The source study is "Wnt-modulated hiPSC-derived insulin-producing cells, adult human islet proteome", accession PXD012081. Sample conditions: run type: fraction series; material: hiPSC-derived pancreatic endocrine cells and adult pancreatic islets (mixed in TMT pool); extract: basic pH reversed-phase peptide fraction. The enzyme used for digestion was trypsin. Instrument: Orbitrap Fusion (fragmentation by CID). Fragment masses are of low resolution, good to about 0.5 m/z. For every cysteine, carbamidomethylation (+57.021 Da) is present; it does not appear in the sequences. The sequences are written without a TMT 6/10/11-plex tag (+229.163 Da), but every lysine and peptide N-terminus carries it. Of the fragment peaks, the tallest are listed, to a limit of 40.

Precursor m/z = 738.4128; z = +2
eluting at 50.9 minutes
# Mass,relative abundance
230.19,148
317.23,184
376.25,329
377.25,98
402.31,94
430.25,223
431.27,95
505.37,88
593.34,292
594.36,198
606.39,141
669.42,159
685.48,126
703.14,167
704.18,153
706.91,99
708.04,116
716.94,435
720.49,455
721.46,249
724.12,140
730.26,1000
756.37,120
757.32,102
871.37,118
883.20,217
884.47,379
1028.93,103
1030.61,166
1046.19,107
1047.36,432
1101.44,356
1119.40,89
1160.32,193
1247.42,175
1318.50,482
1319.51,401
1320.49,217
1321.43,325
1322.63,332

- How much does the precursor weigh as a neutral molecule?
  1474.811 Da, where the mass equals 2 times (m/z − 1.00728).

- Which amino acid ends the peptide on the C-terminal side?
  K = lysine.

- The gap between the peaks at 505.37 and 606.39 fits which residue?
  Delta = 101.02; match: threonine (T) (residue mass 101.05).

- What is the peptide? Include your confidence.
  SLYYNTEK
ID confidence: confident

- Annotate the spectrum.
  y1 376.25, y2 505.37, y3 606.39, y4 720.49, b1 317.23, b2 430.25, b3 593.34, b4 756.37, a2 402.31, p-NH3^2+ 730.26, y1 iso1 377.25, y4 iso1 721.46

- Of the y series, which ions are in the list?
  y1, y2, y3 and y4.